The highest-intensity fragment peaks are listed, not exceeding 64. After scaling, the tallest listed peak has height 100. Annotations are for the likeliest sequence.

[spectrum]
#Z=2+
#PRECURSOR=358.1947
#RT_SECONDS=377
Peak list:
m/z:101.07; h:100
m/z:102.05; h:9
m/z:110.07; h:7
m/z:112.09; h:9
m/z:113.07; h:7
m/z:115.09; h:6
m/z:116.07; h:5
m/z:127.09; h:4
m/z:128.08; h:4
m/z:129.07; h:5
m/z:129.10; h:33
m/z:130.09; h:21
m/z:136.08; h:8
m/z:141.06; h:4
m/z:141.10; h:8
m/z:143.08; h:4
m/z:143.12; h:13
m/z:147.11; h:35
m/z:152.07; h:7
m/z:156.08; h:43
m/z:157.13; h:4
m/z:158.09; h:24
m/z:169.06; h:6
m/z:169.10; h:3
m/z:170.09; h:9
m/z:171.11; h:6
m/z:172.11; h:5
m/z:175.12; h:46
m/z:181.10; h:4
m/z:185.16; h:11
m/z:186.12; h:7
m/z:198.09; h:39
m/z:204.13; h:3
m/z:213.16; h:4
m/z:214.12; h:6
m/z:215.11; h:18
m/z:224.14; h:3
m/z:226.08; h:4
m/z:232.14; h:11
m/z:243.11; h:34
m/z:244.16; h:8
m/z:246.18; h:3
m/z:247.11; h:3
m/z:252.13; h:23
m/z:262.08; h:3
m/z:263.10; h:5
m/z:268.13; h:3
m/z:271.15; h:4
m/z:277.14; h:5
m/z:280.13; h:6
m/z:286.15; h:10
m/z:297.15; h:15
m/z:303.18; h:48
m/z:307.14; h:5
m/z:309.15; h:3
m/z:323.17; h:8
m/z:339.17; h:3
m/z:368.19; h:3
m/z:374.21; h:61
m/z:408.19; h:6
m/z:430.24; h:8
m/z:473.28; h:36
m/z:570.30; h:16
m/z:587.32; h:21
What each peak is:
ion	m/z
y1	175.12
y2	232.14
y3	303.18
y4	374.21
y5	473.28
y6	587.32
b1	129.07
b2	243.11
y1-NH3	158.09
y3-NH3	286.15
y6-NH3	570.30
b2-NH3	226.08
a1	101.07
a2	215.11
AA-CO internal	115.09
AA internal	143.08
VA-CO internal	143.12
VA internal	171.11
NV-CO internal	186.12
NV internal	214.12
imm(R-NH3)	112.09
Call: [+57.0215]-ANVAAGR
Estimated confidence: probable
Modified residues: carbamidomethylation on the N-terminus
Formula: C28H50N12O10
Error: -3.4 ppm
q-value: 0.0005
Residues whose order the peaks leave open: none

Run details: Peptides were produced with trypsin as the protease. Recorded with HCD fragmentation (instrument: Q Exactive HF).